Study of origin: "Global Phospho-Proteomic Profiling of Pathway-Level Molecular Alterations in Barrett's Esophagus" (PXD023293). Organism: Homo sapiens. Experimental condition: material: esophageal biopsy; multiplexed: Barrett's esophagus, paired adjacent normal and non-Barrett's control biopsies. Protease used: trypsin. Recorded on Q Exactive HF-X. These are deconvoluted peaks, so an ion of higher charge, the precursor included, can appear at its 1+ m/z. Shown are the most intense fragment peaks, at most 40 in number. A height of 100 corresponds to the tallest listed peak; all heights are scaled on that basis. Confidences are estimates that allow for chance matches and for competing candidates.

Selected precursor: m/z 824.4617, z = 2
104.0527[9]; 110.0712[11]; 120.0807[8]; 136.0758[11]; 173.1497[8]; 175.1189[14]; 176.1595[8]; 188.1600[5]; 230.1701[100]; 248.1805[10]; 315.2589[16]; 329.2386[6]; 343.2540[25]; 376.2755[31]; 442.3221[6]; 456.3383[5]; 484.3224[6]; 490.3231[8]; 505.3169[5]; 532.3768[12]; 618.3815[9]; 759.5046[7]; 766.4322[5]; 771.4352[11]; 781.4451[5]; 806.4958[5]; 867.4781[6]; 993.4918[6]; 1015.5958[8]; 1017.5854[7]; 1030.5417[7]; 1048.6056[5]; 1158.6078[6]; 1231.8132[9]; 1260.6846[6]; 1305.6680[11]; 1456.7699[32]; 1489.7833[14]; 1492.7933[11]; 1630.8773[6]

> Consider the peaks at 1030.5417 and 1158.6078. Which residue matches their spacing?
The observed gap, 128.0661, agrees with the residue mass of glutamine (Q), 128.0586.

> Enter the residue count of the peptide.
9 residues in total.

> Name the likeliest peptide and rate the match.
[TMT6plex]-IFQYTNFEK[TMT6plex] (99%)

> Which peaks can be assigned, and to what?
whole tag at 230.17, y1 at 376.28, b1 at 343.25, a1 at 315.26, y8 at 1305.67, Imm-Y at 136.08, b3 at 618.38, Imm-F at 120.08, b2 at 490.32, y6 at 1030.54, y7 at 1158.61, y5 at 867.48, y2 at 505.32, y4 at 766.43, b4 at 781.45

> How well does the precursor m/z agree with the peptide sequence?
Using the theoretical m/z of 824.4610, one obtains an error of +0.9 ppm.